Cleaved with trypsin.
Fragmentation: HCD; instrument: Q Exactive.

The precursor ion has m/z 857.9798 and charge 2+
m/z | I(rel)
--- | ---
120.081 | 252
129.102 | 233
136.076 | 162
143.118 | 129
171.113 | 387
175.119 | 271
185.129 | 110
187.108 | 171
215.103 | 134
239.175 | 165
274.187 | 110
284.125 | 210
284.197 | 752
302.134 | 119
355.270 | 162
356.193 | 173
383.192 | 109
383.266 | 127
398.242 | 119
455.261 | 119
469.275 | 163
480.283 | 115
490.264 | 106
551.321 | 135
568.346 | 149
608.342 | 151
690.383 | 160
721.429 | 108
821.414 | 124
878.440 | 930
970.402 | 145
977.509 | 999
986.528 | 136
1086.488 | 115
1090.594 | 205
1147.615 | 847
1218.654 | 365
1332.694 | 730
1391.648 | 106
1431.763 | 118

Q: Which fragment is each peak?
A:
977.51,y9
878.44,y8
1147.62,y11
284.20,b3
1332.69,y13
171.11,b2
1218.65,y12
175.12,y1
1090.59,y10
356.19,int(NAGI)
187.11,int(VS)
355.27,a4
690.38,y6
608.34,b7-NH3
568.35,b6
551.32,b6-NH3
143.12,a2
383.27,b4
821.41,y7
398.24,int(ALVN)
1431.76,y14
480.28,b5-NH3
185.13,int(AL)
274.19,y2
721.43,b8-NH3
490.26,y4

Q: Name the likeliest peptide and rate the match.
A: VALVNAGIVGMTVSEVR
Est. probability: 0.99

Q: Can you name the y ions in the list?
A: y1, y2, y4, y6, y7, y8, y9, y10, y11, y12, y13 and y14.

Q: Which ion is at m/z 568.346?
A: m/z 568.346: b6, the first 6 residues (VALVNA), charge 1+.

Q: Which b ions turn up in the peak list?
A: b2, b3, b4 and b6.

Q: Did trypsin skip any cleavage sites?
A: Zero missed sites.